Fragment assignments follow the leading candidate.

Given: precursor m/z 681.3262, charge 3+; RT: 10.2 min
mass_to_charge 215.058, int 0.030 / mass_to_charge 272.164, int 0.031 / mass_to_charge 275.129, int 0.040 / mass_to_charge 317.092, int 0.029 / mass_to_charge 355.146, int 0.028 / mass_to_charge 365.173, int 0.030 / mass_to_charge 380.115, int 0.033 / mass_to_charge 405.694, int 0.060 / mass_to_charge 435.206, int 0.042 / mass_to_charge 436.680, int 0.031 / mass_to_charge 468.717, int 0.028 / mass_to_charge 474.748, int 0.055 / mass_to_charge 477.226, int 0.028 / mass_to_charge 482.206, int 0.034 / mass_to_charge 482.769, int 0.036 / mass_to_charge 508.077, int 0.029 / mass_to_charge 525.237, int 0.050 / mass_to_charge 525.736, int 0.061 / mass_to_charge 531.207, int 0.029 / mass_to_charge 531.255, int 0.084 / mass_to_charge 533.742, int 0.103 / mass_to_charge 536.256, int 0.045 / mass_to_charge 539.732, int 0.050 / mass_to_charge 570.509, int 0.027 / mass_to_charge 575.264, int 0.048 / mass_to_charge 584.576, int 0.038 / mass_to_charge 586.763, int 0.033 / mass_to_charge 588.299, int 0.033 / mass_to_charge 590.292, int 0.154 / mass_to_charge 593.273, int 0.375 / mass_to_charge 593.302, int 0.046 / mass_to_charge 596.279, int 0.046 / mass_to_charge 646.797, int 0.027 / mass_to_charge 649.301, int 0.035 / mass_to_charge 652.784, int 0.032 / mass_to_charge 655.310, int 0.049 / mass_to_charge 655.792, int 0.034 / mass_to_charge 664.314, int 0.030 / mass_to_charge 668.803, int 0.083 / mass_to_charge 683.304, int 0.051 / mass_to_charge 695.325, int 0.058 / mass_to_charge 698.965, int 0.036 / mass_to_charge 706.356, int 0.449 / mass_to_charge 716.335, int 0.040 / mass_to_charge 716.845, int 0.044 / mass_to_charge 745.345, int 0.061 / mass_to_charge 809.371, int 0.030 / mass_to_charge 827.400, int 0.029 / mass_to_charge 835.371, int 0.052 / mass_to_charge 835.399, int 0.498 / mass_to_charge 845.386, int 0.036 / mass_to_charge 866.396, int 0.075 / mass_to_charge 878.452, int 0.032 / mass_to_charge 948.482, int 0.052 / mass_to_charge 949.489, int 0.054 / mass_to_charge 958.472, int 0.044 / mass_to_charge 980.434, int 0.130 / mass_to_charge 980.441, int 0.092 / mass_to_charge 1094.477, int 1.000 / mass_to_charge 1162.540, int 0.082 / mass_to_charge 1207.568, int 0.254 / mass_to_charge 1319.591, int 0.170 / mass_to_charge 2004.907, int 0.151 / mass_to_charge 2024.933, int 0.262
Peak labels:
- y4, 435.21
- y5, 536.26
- y6, 593.27
- y7, 706.36
- y8, 835.40
- y9, 948.48
- y9^2+, 474.75
- b6, 695.33
- b7, 809.37
- b8, 866.40
- b9, 980.43
- b10, 1094.48
- b11, 1207.57
- b12^2+, 668.80
- y6-H2O, 575.26
- b9-NH3^2+, 482.21
- b12-NH3, 1319.59
- b13-H2O^2+, 716.34
- b13-NH3^2+, 716.85
- b14-NH3^2+, 745.35
- y9 isotope, 949.49
Match: TGVHHYNGNNIELGTAC(+57.02)GK (prob. 99%)
PTMs: carbamidomethylation on C17; Elemental formula: C85H132N28O29S; Calculated monoisotopic mass: 2040.9436 Da; Precursor error: +6.5 ppm; Share of listed intensity explained: 61%; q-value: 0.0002; Measured neutral mass: 2040.957 Da; Residues whose order the peaks leave open: T1-Y6, A16-K19

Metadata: Protease: trypsin. Instrument | timsTOF Pro.